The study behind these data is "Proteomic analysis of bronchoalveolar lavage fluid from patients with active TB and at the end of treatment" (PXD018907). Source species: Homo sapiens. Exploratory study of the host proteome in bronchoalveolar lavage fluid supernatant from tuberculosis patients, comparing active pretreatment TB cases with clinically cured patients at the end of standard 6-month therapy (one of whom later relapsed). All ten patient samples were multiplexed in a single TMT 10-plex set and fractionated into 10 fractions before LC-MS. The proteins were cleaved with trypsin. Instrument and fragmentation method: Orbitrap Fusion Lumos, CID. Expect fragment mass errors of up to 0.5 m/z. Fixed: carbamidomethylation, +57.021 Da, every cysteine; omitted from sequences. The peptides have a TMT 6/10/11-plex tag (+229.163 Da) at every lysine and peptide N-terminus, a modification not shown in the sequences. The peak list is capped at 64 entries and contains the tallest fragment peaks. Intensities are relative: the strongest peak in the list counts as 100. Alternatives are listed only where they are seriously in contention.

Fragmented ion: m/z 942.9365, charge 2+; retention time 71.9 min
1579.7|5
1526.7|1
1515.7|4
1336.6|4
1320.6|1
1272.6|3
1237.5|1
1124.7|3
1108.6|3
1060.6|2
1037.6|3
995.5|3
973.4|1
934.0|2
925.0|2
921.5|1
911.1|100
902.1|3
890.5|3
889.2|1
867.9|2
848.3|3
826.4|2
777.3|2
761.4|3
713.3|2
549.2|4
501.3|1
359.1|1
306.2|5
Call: EAAM[+15.9949]ELFSPDQDMR, almost certain, 99%
Modifications: oxidation on M4
Molecular formula: C76[13C]4H126N19[15N]O28S2
Mass error: -0.6 ppm
Intensity explained: 26%
Cleavages seen: 7 of 13
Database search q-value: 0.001
Protein's organism: Homo sapiens
Measured neutral mass: 1883.858 Da
Fragment assignments: 306.2 -> y2, 549.2 -> y4, 761.4 -> y6, 848.3 -> y7, 995.5 -> y8, 1108.6 -> y9, 501.3 -> b3, 777.3 -> b5, 890.5 -> b6, 1037.6 -> b7, 1124.7 -> b8, 1336.6 -> b10, 1579.7 -> b12, 934.0 -> precursor-H2O(2+)